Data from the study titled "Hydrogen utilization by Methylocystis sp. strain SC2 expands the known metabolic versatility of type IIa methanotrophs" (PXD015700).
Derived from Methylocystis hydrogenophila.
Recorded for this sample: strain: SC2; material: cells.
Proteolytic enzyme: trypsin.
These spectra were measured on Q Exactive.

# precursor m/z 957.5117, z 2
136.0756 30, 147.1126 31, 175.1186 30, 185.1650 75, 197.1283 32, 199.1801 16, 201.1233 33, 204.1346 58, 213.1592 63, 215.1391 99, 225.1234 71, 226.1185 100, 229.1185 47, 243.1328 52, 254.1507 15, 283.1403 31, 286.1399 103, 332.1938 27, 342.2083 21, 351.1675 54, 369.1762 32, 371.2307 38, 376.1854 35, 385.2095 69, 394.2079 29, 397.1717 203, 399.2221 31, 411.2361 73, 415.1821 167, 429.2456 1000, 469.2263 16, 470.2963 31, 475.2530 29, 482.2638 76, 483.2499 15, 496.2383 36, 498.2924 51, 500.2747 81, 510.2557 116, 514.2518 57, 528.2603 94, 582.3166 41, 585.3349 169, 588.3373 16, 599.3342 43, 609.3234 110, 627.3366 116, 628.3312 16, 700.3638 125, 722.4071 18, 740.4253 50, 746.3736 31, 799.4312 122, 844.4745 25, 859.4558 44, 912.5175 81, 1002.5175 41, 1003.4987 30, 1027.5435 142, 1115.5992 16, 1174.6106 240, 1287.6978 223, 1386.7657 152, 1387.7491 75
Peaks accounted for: 147.1126 is y1, 204.1346 is y2, 332.1938 is y3, 429.2456 is y4, 585.3349 is y6, 700.3638 is y7, 799.4312 is y8, 912.5175 is y9, 1027.5435 is y10, 1174.6106 is y11, 1287.6978 is y12, 1386.7657 is y13, 243.1328 is b2, 415.1821 is b4, 627.3366 is b6, 740.4253 is b7, 1002.5175 is b9, 1115.5992 is b10, 411.2361 is y4-H2O, 225.1234 is b2-H2O, 397.1717 is b4-H2O, 510.2557 is b5-H2O, 609.3234 is b6-H2O, 722.4071 is b7-H2O, 215.1391 is a2, 185.1650 is internal IV-CO, 197.1283 is internal VP, 201.1233 is internal DI-CO, 213.1592 is internal IV, 226.1185 is internal PQ, 229.1185 is internal DI, 254.1507 is internal GVP, 283.1403 is internal PQG, 286.1399 is internal LGD, 369.1762 is internal DGVP, 376.1854 is internal LFD, 385.2095 is internal GDIV, 399.2221 is internal LGDI, 475.2530 is internal VLFD
Interpretation: ELGDIVLFDIVDGVPQGK (0.99)
Modifications: none
Chemical formula: C87H140N20O28
Error: -3.0 ppm
Share of listed intensity explained: 81%
Bond coverage: 14 of 17
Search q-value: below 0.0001
Neutral mass: 1913.009 Da
Order taken from the database: E1-L2, G3-D4, G13-V14